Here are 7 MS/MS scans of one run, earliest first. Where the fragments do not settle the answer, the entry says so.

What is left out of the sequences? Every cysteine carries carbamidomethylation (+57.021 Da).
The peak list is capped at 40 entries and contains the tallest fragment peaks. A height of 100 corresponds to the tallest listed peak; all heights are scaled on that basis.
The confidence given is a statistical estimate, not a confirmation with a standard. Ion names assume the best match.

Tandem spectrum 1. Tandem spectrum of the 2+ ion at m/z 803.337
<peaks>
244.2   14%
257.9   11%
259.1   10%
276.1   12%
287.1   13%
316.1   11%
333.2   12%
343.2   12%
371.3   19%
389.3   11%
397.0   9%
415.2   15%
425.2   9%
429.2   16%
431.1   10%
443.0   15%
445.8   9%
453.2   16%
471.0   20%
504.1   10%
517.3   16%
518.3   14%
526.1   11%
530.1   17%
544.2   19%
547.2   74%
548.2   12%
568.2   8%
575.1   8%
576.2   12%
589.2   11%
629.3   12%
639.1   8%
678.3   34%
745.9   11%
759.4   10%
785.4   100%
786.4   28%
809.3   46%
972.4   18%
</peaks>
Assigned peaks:
| m/z | ion |
|---|---|
| 276.1 | y(2) +TR |
| 547.2 | y(5) +PSS |
| 678.3 | y(6) +M |
| 809.3 | y(7) +M |
| 972.4 | y(8) +Y |
| 415.2 | b(5)-18 |
| 548.2 | y(5) M+1 |
ID: SSSGNSNYMMPSSTR - 99%
Modified residues: none; Theoretical neutral mass: 1604.6559 Da; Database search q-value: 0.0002; Protein match: SPbeta prophage-derived probable integrase/recombinase YopP (yopP, O34336); Order not shown by the fragments: S1-N7, P11-S13, T14-R15

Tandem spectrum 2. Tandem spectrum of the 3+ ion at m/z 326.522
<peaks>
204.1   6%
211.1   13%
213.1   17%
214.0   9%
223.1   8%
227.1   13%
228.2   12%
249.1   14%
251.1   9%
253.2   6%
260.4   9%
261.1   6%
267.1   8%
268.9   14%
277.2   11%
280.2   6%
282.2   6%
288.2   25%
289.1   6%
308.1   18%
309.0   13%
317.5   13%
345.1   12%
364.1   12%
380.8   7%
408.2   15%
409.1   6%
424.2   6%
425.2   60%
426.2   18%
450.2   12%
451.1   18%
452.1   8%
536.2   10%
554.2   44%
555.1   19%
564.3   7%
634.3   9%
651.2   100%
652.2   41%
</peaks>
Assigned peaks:
| m/z | ion |
|---|---|
| 288.2 | y(2) +IR |
| 425.2 | y(3) +H |
| 554.2 | y(4) +E |
| 651.2 | y(5) +P |
| 251.1 | y(6)^3 +V |
| 424.2 | b(4) |
| 277.2 | b(5)^2 +E |
| 408.2 | y(3)-17 |
| 211.1 | b(2)-17 |
| 213.1 | y(3)^2 or b(4)^2 |
| 426.2 | y(3) M+1 |
| 555.1 | y(4) M+1 |
| 652.2 | y(5) M+1 |
ID: LNVPEHIR - 99%
Modified residues: none; Theoretical neutral mass: 976.5454 Da; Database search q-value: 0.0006; Protein match: Redox-sensing transcriptional repressor Rex (rex, O05521); Order not shown by the fragments: L1-N2, I7-R8

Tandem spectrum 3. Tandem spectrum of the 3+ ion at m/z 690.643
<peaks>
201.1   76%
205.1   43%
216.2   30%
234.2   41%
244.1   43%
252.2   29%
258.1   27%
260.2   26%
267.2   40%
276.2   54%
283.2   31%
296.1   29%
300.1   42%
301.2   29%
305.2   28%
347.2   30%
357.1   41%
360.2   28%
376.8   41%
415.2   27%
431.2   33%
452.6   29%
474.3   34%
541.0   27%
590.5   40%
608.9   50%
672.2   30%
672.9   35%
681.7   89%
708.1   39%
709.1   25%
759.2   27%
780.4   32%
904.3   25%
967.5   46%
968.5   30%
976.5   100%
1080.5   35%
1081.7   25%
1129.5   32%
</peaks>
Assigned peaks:
| m/z | ion |
|---|---|
| 608.9 | y(5) |
| 305.2 | y(5)^2 |
| 708.1 | y(6) +V |
| 904.3 | y(8) +PV |
| 452.6 | y(8)^2 |
| 347.2 | b(6)^2 |
| 681.7 | b(13)^2 |
ID: MYGDPESADAEPVVYNQGK - 60%

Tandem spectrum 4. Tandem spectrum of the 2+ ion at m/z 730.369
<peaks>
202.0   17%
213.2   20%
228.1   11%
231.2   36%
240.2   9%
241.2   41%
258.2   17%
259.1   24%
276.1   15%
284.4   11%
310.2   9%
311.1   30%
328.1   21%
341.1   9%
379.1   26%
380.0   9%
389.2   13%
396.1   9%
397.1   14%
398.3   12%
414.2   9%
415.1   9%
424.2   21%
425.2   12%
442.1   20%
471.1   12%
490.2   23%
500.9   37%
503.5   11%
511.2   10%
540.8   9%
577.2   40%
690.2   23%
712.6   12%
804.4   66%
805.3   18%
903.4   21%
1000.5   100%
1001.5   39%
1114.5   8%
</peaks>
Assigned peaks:
| m/z | ion |
|---|---|
| 276.1 | y(2) +EK |
| 389.2 | y(3) +L |
| 490.2 | y(4) +T |
| 577.2 | y(5) +S |
| 690.2 | y(6) +L |
| 804.4 | y(7) +N |
| 903.4 | y(8) +V |
| 1000.5 | y(9) +P |
| 500.9 | y(9)^2 |
| 1114.5 | y(10) +N |
| 259.1 | b(2) +EE |
| 258.2 | y(2)-18 |
| 328.1 | b(3)-18 |
| 442.1 | b(4)-18 |
| 231.2 | a(2) |
| 805.3 | y(7) M+1 |
| 1001.5 | y(9) M+1 |
ID: EESNPVNLSTLEK - 99%
Modified residues: none; Theoretical neutral mass: 1458.7202 Da; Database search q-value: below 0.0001; Protein match: N-acetyl-L-cysteine deacetylase (sndA, O34980); Order not shown by the fragments: E12-K13

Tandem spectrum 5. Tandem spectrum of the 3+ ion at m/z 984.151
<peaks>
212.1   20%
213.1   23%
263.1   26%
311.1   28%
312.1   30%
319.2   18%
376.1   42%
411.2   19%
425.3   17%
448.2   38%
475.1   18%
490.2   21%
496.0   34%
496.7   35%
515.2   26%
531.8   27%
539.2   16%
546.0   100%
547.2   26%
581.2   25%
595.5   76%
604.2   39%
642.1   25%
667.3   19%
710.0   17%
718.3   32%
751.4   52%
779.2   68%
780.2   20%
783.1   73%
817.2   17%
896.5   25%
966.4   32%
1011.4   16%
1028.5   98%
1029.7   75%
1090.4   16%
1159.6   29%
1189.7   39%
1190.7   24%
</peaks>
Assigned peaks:
| m/z | ion |
|---|---|
| 319.2 | y(3) +ATK |
| 448.2 | y(4) +E |
| 604.2 | y(6) +GV |
| 718.3 | y(7) +N |
| 817.2 | y(8) +V |
| 1028.5 | y(10) +PN |
| 1159.6 | y(11) +M |
| 751.4 | y(14)^2 +DIN |
| 213.1 | b(2) +IV |
| 642.1 | b(5) +EHY |
| 779.2 | b(6) +H |
| 496.7 | b(8)^2 +PD |
| 1090.4 | b(9) +V |
| 546.0 | b(9)^2 |
| 1189.7 | b(10) +V |
| 595.5 | b(10)^2 |
| 896.5 | b(15)^2 |
| 1011.4 | y(10)-17 |
| 783.1 | b(13)^2 or b(20)^3 |
| 780.2 | b(6) M+1 |
| 1029.7 | y(10) M+1 |
| 1190.7 | b(10) M+1 |
ID: IVEHYHPDVVIM(+15.99)DINMPNVNGVEATK - 99%
Modified residues: oxidation on M12; Theoretical neutral mass: 2949.4365 Da; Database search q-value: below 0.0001; Protein match: Transcriptional regulatory protein DegU (degU, P13800); Order not shown by the fragments: I1-V2, E3-Y5, P7-D8, I11-M12, D13-N15, P17-N18, G21-V22, A24-K26

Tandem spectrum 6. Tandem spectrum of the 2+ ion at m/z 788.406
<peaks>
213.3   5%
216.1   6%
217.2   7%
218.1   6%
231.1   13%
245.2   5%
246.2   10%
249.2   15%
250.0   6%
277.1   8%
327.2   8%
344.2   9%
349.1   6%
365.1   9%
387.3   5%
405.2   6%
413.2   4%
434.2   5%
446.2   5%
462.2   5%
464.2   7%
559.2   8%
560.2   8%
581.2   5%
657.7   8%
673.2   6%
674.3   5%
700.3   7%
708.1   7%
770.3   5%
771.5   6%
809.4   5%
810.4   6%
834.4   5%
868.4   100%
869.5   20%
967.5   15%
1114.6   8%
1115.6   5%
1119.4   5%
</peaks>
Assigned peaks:
| m/z | ion |
|---|---|
| 387.3 | y(3) +VIR |
| 700.3 | y(6) +PSE |
| 771.5 | y(7) +A |
| 868.4 | y(8) +P |
| 967.5 | y(9) +V |
| 1114.6 | y(10) +F |
| 245.2 | b(2) +LM |
| 462.2 | b(4) +GC |
| 217.2 | a(2) |
| 434.2 | a(4) |
| 581.2 | a(5) |
| 869.5 | y(8) M+1 |
| 1115.6 | y(10) M+1 |
ID: LMGCFVPAPSEVIR - 99%
Modified residues: only the fixed ones; Theoretical neutral mass: 1574.7949 Da; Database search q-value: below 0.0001; Protein match: Galactose-1-phosphate uridylyltransferase (galT, P39575); Order not shown by the fragments: L1-M2, G3-C4, P9-E11, V12-R14

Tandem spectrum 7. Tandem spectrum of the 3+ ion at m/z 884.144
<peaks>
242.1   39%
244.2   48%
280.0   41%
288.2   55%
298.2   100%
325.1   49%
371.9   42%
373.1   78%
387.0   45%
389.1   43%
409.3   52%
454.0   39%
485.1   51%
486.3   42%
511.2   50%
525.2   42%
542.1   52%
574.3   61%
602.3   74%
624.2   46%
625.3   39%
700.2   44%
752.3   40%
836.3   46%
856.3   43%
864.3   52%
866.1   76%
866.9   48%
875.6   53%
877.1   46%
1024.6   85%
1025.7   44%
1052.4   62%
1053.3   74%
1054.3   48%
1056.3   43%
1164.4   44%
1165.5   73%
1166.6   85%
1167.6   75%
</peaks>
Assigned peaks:
| m/z | ion |
|---|---|
| 288.2 | y(2) +IR |
| 389.1 | y(3) +T |
| 875.6 | y(14)^2 |
| 752.3 | b(13)^2 |
ID: ELENKTGEQLYPTLLFEQKTIR - 90%
Modified residues: none; Theoretical neutral mass: 2649.4014 Da; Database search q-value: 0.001; Protein match: PksC (pksC, Q0PEX6); Order not shown by the fragments: E1-E8, Q9-T13, L14-K19, I21-R22

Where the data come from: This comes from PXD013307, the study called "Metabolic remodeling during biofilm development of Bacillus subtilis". The sample originates from Bacillus subtilis subsp. subtilis NCIB 3610 = ATCC 6051 = DSM 10. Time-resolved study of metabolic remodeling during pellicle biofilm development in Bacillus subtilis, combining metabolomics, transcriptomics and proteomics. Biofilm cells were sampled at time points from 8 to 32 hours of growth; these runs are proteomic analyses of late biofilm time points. The sample: strain: NCIB 3610; material: pellicle biofilm cells; time: 32 h. For digestion, trypsin was used. Fragment ions were generated by HCD. Fragment masses are of low resolution, good to about 0.5 m/z.